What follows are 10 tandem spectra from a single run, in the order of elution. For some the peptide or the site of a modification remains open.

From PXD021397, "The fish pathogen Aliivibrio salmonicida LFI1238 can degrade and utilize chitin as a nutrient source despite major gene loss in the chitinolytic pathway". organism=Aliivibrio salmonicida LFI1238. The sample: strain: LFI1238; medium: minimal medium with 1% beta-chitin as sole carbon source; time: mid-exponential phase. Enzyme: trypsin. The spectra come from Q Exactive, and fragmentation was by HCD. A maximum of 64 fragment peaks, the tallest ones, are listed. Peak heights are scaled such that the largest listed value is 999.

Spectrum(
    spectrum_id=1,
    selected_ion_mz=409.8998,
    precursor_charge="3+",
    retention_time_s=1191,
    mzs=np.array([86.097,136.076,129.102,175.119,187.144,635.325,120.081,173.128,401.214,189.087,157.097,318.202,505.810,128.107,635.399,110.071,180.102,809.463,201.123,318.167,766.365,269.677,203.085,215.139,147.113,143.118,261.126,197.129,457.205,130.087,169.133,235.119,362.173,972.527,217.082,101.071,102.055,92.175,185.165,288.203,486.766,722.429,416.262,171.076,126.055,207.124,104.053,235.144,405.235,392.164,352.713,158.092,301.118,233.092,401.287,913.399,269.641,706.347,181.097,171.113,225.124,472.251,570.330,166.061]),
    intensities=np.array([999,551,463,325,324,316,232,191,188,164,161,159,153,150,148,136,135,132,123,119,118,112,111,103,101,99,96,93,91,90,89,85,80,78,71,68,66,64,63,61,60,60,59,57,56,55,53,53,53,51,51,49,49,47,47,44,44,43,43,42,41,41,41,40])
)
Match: VGVYSSPHLIR
Match confidence: 99%
Error: +0.3 ppm
Annotated peaks:
y1	175.119
y2	288.203
y3	401.287
y4^2	269.677
y5	635.399
y5^2	318.202
y6	722.429
y7	809.463
y7^2	405.235
y8	972.527
y8^2	486.766
b2	157.097
y1-NH3	158.092
y6-H2O^2	352.713
b4-H2O	401.214
a2	129.102
int(PH-CO)	207.124
int(PH)	235.119
imm L/I	86.097
imm H	110.071
imm Y	136.076

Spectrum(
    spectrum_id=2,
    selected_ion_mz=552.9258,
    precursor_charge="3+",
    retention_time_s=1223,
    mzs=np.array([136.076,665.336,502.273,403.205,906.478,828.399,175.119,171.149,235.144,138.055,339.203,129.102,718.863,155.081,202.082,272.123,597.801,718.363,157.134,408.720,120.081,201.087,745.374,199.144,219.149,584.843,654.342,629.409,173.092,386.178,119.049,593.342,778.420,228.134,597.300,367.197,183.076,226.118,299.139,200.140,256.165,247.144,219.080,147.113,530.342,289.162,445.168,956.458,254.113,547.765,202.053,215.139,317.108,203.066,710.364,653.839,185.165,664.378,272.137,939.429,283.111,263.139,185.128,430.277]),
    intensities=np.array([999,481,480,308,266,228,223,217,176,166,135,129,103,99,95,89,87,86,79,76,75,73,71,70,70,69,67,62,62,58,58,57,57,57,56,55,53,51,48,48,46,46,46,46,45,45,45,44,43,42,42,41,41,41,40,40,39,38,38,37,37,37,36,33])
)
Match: EAAINSDQYYVNNR
Match confidence: 99%
Error: +1.0 ppm
Annotated peaks:
y1	175.119
y2	289.162
y3	403.205
y4	502.273
y5	665.336
y6	828.399
y7	956.458
b2	201.087
b3	272.123
y2-NH3	272.137
y3-NH3	386.178
y7-NH3	939.429
b2-H2O	183.076
b3-H2O	254.113
b4-H2O	367.197
a2	173.092
int(AI-CO)	157.134
int(AI)	185.128
int(IN-CO)	200.140
int(NS)	202.082
int(SD)	203.066
int(IN)	228.134
int(YV-CO)	235.144
int(AAI)	256.165
int(YV)	263.139
int(NSD)	317.108
int(NSDQ)	445.168
imm Y	136.076

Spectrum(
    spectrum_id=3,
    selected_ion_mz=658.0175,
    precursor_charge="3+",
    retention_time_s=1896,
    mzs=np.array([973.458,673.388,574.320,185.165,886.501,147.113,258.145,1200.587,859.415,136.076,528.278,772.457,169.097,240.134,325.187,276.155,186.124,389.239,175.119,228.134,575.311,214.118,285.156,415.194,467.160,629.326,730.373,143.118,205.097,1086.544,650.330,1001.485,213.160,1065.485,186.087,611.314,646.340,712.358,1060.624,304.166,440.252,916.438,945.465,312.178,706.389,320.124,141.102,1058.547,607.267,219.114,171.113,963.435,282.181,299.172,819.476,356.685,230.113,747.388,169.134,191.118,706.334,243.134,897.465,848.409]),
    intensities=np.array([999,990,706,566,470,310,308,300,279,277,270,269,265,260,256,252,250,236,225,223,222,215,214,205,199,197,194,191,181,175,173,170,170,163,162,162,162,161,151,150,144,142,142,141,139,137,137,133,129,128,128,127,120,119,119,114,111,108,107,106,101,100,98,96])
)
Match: REELTTEGGLNVVGQLEK
Match confidence: 99%
Error: +1.7 ppm
Annotated peaks:
y1	147.113
y2	276.155
y3	389.239
y5	574.320
y6	673.388
y7	772.457
y8	886.501
b3	415.194
b4	528.278
b5	629.326
b6	730.373
b7	859.415
b8	916.438
b9	973.458
b10	1086.544
b11	1200.587
b12^2	650.330
y2-H2O	258.145
b5-H2O	611.314
b6-H2O	712.358
b6-H2O^2	356.685
a9	945.465
a10	1058.547
int(GL-CO)	143.118
int(GL)	171.113
int(GQ)	186.087
int(NV-CO)	186.124
int(NV)	214.118
int(LN)	228.134
int(EL)	243.134
int(GLN)	285.156
int(GQL)	299.172

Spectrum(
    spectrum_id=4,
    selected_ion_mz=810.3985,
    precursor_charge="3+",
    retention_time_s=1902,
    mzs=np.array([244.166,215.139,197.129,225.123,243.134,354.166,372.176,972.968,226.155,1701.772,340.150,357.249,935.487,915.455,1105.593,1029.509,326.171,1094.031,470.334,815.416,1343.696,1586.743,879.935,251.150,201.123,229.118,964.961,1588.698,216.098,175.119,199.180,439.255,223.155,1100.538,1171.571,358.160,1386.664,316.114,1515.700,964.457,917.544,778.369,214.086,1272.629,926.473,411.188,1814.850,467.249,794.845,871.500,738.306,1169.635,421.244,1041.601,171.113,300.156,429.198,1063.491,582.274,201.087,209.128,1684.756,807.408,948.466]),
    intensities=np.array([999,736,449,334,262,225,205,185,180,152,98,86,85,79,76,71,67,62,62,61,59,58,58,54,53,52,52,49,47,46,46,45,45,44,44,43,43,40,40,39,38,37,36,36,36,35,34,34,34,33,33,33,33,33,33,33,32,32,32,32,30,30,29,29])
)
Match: ELEIDAENTASSHDFGKDIIPK
Match confidence: 99%
Error: -0.9 ppm
Annotated peaks:
y2	244.166
y3	357.249
y4	470.334
y8	917.544
y10	1169.635
y12	1343.696
y15^2	815.416
y16^2	879.935
y17^2	915.455
y18^2	972.968
y19^2	1029.509
y20^2	1094.031
b2	243.134
b3	372.176
y2-H2O	226.155
y18-NH3^2	964.457
b2-H2O	225.123
b3-H2O	354.166
b4-H2O	467.249
b5-H2O	582.274
a2	215.139
int(AE)	201.087
int(ID-CO)	201.123
int(NT)	216.098
int(ID)	229.118
int(IDA)	300.156
int(DAE)	316.114
int(EID-H2O)	340.150
int(EID)	358.160
int(EIDA)	429.198
int(DIIP)	439.255
y18-NH3^2+i	964.961

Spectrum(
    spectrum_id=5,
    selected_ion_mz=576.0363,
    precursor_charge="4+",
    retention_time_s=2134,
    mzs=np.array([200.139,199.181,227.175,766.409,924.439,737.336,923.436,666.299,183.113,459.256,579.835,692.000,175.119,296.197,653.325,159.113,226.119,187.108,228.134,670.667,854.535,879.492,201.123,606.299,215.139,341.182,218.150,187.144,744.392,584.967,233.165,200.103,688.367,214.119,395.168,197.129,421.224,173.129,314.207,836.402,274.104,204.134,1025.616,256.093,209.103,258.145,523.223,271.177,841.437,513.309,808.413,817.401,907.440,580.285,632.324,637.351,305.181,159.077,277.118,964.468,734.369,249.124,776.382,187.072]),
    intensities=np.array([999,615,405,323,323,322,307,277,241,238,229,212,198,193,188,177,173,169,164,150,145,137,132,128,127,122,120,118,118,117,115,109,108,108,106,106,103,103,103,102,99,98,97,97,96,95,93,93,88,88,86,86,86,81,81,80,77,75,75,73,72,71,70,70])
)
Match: NIDAAHQMM[Oxidation]DFLLRPENAAK
Match confidence: 45%
Not ruled out: NIDAAHQM[Oxidation]MDFLLRPENAAK (prob. 40%)
Too few site-determining ions to place the modification firmly.
Annotated peaks (best match):
y2	218.150
y10^2	579.835
y11^2	637.351
y13^2	776.382
y15^3	606.299
y18^3	692.000
b2	228.134
y2-NH3	201.123
y3-H2O	271.177
y13-CH4SO^2	744.392
a2	200.139
int(DAAH)	395.168
int(M[Oxidation]DFL)	523.223

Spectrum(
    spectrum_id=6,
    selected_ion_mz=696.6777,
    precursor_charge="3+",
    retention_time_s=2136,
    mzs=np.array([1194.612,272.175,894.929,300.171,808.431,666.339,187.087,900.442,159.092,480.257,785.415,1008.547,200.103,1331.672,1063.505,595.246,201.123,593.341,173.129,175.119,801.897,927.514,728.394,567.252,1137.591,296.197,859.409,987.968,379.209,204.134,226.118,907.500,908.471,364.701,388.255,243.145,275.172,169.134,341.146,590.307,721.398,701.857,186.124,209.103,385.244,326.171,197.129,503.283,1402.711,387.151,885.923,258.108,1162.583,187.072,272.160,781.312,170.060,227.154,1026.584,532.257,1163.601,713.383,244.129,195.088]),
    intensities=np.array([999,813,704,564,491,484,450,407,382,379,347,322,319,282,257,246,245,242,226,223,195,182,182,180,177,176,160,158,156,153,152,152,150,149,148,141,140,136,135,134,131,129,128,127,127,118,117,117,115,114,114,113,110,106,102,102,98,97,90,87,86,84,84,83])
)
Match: LWADAEAHGETVSQITGFR
Match confidence: 99%
Error: +1.9 ppm
Annotated peaks:
y1	175.119
y3	379.209
y4	480.257
y5	593.341
y6	721.398
y7	808.431
y8	907.500
y9	1008.547
y10	1137.591
y11	1194.612
y12	1331.672
y12^2	666.339
y13	1402.711
y13^2	701.857
y15^2	801.897
y16^2	859.409
y17^2	894.929
y18^2	987.968
b2	300.171
y17-H2O^2	885.923
a2	272.175
int(TV-CO)	173.129
int(AD)	187.072
int(HG)	195.088
int(TV)	201.123
int(AH)	209.103
int(ADA)	258.108
int(ITG)	272.160
int(ADAE)	387.151
imm W	159.092

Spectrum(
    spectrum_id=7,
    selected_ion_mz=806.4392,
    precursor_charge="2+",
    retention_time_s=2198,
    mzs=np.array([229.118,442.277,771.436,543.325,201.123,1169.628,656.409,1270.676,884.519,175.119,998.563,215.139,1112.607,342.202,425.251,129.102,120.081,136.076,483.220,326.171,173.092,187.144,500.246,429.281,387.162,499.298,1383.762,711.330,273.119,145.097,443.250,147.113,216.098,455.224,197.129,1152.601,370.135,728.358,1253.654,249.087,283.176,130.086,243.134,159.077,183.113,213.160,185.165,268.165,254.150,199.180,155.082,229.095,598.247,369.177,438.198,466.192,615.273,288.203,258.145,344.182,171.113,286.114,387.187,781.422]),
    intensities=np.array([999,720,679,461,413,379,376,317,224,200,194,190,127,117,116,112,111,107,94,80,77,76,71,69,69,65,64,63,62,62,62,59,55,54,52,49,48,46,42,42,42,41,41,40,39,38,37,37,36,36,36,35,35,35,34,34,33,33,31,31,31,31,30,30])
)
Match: VEITGNNIDITPGIR
Match confidence: 99%
Error: +0.7 ppm
Annotated peaks:
y1	175.119
y2	288.203
y4	442.277
y5	543.325
y6	656.409
y7	771.436
y8	884.519
y9	998.563
y10	1112.607
y11	1169.628
y12	1270.676
y13	1383.762
b2	229.118
b3	342.202
b4	443.250
b7	728.358
y4-NH3	425.251
y12-NH3	1253.654
b7-NH3	711.330
a2	201.123
int(PG)	155.082
int(TG)	159.077
int(GI)	171.113
int(IT-CO)	187.144
int(IT-H2O)	197.129
int(IT)	215.139
int(NN)	229.095
int(EI)	243.134
int(PGI)	268.165
int(TGN)	273.119
int(GNN)	286.114
int(EIT-H2O)	326.171
int(EIT)	344.182
int(TGNN)	387.162

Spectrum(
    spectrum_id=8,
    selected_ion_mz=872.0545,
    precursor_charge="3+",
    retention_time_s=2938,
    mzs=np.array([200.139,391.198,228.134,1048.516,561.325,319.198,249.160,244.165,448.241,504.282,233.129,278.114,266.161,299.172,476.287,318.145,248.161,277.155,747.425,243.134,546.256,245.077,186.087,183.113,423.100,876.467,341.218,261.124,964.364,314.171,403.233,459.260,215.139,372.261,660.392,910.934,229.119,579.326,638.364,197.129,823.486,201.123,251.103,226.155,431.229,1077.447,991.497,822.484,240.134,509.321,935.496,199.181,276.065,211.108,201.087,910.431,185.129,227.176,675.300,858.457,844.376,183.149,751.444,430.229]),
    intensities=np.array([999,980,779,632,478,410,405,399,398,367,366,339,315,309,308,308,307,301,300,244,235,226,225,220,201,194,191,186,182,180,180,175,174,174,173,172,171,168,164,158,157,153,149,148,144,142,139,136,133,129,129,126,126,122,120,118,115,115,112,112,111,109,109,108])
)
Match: NLAGWM[Oxidation]C[Carbamidomethyl]DILDNM[Oxidation]GDESVIEATK
Match confidence: 99%
Error: +0.8 ppm
Annotated peaks:
y2	248.161
y3	319.198
y4	448.241
y5	561.325
y6	660.392
y7	747.425
y8	876.467
y9	991.497
y10	1048.516
b2	228.134
b3	299.172
b8	964.364
b9	1077.447
y4-H2O	430.229
y8-H2O	858.457
b2-NH3	211.108
a2	200.139
int(IEA)	314.171
int(M[Oxidation]C[Carbamidomethyl]D)	423.100

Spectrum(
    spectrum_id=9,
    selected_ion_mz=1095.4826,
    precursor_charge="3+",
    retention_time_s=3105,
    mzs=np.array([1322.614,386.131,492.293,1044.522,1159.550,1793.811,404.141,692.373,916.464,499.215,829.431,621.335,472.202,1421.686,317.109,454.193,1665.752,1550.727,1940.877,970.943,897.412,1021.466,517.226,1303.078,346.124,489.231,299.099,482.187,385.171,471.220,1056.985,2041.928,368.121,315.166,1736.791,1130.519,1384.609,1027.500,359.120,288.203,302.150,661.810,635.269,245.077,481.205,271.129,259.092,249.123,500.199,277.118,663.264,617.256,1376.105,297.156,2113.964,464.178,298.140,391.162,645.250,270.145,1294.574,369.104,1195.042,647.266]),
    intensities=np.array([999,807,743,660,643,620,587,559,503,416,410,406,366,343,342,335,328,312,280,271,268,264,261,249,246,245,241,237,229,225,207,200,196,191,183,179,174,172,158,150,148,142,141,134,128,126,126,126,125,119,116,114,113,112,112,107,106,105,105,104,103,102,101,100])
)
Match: SDNSLYSEEFATFGADEVYDQSHAEGFIR
Match confidence: 99%
Error: +1.3 ppm
Annotated peaks:
y2	288.203
y4	492.293
y5	621.335
y6	692.373
y7	829.431
y8	916.464
y9	1044.522
y10	1159.550
y11	1322.614
y11^2	661.810
y12	1421.686
y13	1550.727
y14	1665.752
y15	1736.791
y16	1793.811
y16^2	897.412
y17	1940.877
y17^2	970.943
y18	2041.928
y18^2	1021.466
y19^2	1056.985
y20^2	1130.519
y21^2	1195.042
y23^2	1303.078
y24^2	1384.609
b3	317.109
b4	404.141
b5	517.226
y9-NH3	1027.500
y23-NH3^2	1294.574
y24-NH3^2	1376.105
b3-H2O	299.099
b4-H2O	386.131
b5-H2O	499.215
b5-NH3	500.199
b6-NH3	663.264
a5	489.231
int(DE)	245.077
int(TF)	249.123
int(EE)	259.092
int(EF)	277.118
int(NSL-H2O)	297.156
int(NSL)	315.166
int(SEE)	346.124
int(FGAD)	391.162

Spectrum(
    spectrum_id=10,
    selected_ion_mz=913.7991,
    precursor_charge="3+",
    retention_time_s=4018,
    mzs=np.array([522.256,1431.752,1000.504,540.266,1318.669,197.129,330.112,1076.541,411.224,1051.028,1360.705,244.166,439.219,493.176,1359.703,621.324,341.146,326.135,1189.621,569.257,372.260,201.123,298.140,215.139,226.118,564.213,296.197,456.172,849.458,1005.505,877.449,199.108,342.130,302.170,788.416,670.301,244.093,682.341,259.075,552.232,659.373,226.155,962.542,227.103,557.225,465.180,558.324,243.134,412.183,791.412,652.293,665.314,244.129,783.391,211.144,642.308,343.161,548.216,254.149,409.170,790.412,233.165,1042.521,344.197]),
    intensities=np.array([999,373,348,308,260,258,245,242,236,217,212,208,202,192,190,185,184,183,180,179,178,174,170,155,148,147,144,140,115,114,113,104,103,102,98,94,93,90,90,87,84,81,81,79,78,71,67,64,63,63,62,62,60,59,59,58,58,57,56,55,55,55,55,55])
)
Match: [Gln->pyro-Glu]-QDVLTVTPEDNIIELAQSMTADKPK
Match confidence: 99%
Error: +2.6 ppm
Annotated peaks:
y2	244.166
y3	372.260
y5	558.324
y6	659.373
y7	790.412
y8	877.449
y9	1005.505
y10	1076.541
y11	1189.621
y12	1318.669
y13	1431.752
y18^2	1000.504
y19^2	1051.028
b3	326.135
b4	439.219
b5	540.266
y2-H2O	226.155
y19-NH3^2	1042.521
b5-H2O	522.256
b6-H2O	621.324
a3	298.140
a4	411.224
int(LT-H2O)	197.129
int(TP)	199.108
int(TV)	201.123
int(LT)	215.139
int(PE)	227.103
int(IE)	243.134
int(DK)	244.129
int(TVT)	302.170
int(PED)	342.130
int(DNI)	343.161
int(PEDN)	456.172
int(PEDNI)	569.257
int(PEDNII)	682.341